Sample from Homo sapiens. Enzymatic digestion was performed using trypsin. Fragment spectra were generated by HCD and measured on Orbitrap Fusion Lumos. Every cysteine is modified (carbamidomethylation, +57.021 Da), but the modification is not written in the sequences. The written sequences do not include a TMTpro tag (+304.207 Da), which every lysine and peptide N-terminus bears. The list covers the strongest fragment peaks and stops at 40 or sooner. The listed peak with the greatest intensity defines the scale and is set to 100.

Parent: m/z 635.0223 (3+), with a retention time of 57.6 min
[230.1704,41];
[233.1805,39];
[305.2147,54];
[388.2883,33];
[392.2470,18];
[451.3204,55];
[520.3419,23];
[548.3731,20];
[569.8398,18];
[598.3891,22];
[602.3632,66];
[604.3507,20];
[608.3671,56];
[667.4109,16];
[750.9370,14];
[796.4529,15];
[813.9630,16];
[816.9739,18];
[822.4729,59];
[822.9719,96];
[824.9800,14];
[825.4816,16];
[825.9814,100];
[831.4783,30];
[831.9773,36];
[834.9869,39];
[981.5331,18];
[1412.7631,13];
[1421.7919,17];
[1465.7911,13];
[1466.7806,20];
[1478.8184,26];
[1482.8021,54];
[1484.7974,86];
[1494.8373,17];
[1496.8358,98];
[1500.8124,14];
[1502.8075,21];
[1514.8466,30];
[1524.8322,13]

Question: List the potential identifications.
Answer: SKGQES[+79.9663]FK (99%)

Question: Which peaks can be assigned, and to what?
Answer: 602.3632 is parent-H3PO4^3, 451.3204 is y1, 305.2147 is tag ion, 598.3891 is y2, 604.3507 is b6-H3PO4^2, 981.5331 is y6-H3PO4, 392.2470 is b1, 569.8398 is b5^2, 667.4109 is y3-H3PO4, 796.4529 is y4-H3PO4

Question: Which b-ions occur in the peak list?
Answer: b1 and b5.

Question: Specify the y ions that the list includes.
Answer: y1 and y2.

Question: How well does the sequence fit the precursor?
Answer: A theoretical m/z of 635.0217 puts the error at +0.9 ppm.